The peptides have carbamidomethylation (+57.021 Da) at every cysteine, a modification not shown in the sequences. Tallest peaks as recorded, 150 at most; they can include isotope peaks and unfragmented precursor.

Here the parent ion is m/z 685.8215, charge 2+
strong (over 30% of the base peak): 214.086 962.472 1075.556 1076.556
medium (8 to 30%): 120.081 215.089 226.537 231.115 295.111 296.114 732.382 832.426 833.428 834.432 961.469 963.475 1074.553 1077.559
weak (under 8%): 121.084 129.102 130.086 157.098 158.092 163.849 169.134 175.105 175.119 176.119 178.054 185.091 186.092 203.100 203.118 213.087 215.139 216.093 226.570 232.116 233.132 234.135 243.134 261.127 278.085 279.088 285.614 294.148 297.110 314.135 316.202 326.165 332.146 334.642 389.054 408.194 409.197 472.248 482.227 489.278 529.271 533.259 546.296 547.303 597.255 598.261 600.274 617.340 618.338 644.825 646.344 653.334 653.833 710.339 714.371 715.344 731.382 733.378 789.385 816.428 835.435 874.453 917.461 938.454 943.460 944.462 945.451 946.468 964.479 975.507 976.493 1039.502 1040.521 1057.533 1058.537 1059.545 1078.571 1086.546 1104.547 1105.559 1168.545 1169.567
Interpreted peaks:
y2+: 294.148
y4+: 482.227
y5+: 597.255
y6+: 710.339
y8+: 938.454
y9+: 1039.502
y10+: 1168.545
b2+: 203.100
b3+: 332.146
y1-H2O+: 129.102
y1-NH3+: 130.086
y5-CH4SO+: 533.259
y6-CH4SO+: 646.344
y8-CH4SO+: 874.453
y10-CH4SO+: 1104.547
b2-H2O+: 185.091
b3-H2O+: 314.135
a2+: 175.105
y5+ isotope: 598.261
y10-CH4SO+ isotope: 1105.559
Rank 1: TTETDLIDSTM(+15.99)K
Confidence: probable
Other possibilities: none found
Elemental formula: C55H95N13O25S | Calculated monoisotopic mass: 1369.6283 Da | Mass error: +0.1 ppm | Explained intensity: 9% | Backbone bonds with an ion: 7 of 11 | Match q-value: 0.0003 | Protein match: Uncharacterized protein (SAMN02745226_00382, A0A1M7S047) | Taxon: Fervidobacterium gondwanense | Measured neutral mass: 1369.628 Da
Likely co-fragmented peptide: FM(+15.99)IETNAGNTVR, charge 2, m/z 684.83; its peaks: y1+ 175.119, b2+ 295.111, b3+ 408.194, y4+ 489.278, y5+ 546.296, y6+ 617.340, y7+ 731.382, y8+ 832.426, y9+ 961.469, y10+ 1074.553

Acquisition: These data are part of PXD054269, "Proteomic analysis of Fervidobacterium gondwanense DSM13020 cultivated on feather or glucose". Derived from Fervidobacterium gondwanense DSM 13020. Recorded for this sample: strain: DSM 13020; genome: CP126501. Protein cleavage by trypsin. The mass spectrometer was Orbitrap Exploris 480.